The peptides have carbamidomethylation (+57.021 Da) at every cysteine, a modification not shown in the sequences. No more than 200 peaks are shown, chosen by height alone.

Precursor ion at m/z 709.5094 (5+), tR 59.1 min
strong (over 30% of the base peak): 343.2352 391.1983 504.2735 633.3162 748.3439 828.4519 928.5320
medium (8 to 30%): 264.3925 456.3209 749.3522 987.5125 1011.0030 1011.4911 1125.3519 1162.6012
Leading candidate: EVITSDDGSDCGDATELDISHSFSGSLDELSER (confidence 0.60)
Assigned peaks:
* 391.1983 = y3
* 504.2735 = y4
* 633.3162 = y5
* 748.3439 = y6
* 749.3522 = y6 13C

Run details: The sample comes from Mus musculus. Conditions of this sample: material: plasma-derived exosomes; treatment: macrophage depletion. Digest: trypsin. These spectra were measured on Q Exactive.